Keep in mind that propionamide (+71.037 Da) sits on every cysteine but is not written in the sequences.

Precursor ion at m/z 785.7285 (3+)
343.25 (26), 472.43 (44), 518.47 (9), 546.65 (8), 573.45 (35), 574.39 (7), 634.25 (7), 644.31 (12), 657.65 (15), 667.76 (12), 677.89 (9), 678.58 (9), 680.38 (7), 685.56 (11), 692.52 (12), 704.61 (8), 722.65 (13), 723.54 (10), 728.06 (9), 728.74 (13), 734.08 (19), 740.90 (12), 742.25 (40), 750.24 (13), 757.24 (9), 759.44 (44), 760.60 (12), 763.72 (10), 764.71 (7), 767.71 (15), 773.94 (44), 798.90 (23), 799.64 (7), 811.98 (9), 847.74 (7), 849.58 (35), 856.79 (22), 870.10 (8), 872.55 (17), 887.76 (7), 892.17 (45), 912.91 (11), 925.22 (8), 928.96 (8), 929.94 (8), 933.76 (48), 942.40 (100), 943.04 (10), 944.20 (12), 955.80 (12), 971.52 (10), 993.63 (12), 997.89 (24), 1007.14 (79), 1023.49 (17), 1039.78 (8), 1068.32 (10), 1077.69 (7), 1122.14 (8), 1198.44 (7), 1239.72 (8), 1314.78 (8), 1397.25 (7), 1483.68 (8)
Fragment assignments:
| m/z | ion |
|---|---|
| 343.25 | y3 |
| 472.43 | y4 |
| 573.45 | y5 |
| 644.31 | y6 |
| 759.44 | y7 |
| 872.55 | y8 |
| 1023.49 | b9 |
| 1239.72 | b11 |
| 1483.68 | b13 |
| 742.25 | b13(2+) |
| 798.90 | b14(2+) |
| 856.79 | b15(2+) |
| 892.17 | b16(2+) |
| 942.40 | b17(2+) |
| 1007.14 | b18(2+) |
| 1314.78 | y12-H2O |
| 955.80 | y17-H2O(2+) |
| 847.74 | b15-H2O(2+) |
| 933.76 | b17-H2O(2+) |
| 574.39 | y5+i |
| 760.60 | y7+i |
Putative peptide: ANELWRGPVTDMLIDATEPAR (confident, 99%)
Molecular formula: C102H163N29O33S
Calculated mass: 2354.1689 Da
Mass error: -2.2 ppm
Bond coverage: 8 of 20
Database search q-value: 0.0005
Observed mass: 2354.164 Da
Order not fixed by the main ion series: A1-V9, T10-D11, M12-L13, P19-R21

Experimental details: The material is from Eubacterium maltosivorans. Eubacterium maltosivorans, a human intestinal acetogen, was grown on lactate plus acetate, on H2/CO2, or on glucose to find proteins involved in lactate use and in the Wood-Ljungdahl pathway. Cell proteomes from each growth condition (three biological replicates each) were compared. Recorded for this sample: material: cells; time: late exponential phase. Digestion enzyme: trypsin. The measurements used LTQ Orbitrap as the mass spectrometer and CID for fragmentation. MS2 resolution: low (0.5 m/z tolerance).